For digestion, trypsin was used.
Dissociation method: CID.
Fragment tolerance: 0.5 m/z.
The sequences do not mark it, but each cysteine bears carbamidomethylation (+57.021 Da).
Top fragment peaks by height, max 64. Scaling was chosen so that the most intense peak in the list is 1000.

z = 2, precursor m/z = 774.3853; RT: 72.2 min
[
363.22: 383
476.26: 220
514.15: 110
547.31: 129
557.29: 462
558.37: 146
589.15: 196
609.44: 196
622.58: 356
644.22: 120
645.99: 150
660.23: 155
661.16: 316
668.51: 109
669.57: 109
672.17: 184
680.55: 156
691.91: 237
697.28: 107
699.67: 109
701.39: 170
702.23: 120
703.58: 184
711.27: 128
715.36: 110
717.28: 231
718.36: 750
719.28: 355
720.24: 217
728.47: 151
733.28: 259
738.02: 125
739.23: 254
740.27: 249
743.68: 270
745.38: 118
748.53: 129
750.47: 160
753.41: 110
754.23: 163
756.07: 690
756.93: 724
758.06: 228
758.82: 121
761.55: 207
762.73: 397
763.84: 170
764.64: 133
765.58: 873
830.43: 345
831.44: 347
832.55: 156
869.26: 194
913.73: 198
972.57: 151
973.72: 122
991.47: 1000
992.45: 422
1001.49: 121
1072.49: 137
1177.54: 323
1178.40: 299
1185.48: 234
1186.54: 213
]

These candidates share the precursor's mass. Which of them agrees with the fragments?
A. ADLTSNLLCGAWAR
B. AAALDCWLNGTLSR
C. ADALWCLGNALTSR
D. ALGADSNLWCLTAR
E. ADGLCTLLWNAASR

C, which is ADALWCLGNALTSR. For the b and y ions, the match counts are 3 for A, 4 for B, 17 for C, 1 for D and 1 for E.

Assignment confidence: very high
Labelled peaks: 363.22 y3 | 476.26 y4 | 547.31 y5 | 557.29 b5 | 558.37 b5 isotope | 645.99 y11++ | 661.16 y6 | 717.28 b6 | 718.36 y7 | 719.28 y7 isotope | 765.58 precursor-H2O++ | 830.43 b7 | 831.44 y8 | 832.55 y8 isotope | 991.47 y9 | 992.45 y9 isotope | 1001.49 b9 | 1072.49 b10 | 1177.54 y10 | 1178.40 y10 isotope | 1185.48 b11 | 1186.54 b11 isotope